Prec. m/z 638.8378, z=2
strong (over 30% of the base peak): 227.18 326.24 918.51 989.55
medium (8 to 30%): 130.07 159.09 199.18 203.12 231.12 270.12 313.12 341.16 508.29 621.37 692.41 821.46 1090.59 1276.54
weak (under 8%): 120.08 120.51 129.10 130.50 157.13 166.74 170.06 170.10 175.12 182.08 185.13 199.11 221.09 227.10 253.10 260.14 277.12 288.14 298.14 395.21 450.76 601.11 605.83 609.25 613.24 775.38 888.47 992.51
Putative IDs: {"WTAPEAIIYGR": "confident"}
Formula: C60H89N15O16
Calculated monoisotopic mass: 1275.6612 Da
Explained intensity: 74%
Neutral mass: 1275.661 Da
Stretches of unproven order: Y9-G10
Matched peaks: 157.13 AI-CO internal; 159.09 imm(W); 175.12 y1; 185.13 AI internal; 199.11 PE-CO internal; 199.18 II-CO internal; 221.09 YG internal; 227.10 PE internal; 227.18 II internal; 260.14 a2; 270.12 b2-H2O; 288.14 b2; 298.14 APE internal; 341.16 b3-H2O; 395.21 y3; 450.76 y8-H2O^2+; 508.29 y4; 621.37 y5; 692.41 y6; 821.46 y7; 918.51 y8; 989.55 y9; 1090.59 y10

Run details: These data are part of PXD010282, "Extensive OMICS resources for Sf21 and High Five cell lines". The study covers Spodoptera frugiperda and Trichoplusia ni. Sample details: strain: High Five; material: cells; extract: tryptic peptides, high pH reversed-phase prefractionated; method: MaxQuant Andromeda peak list, HCD FTMS. Cleavage enzyme: trypsin. Charge deconvolution was applied to those fragments whose charge was readable.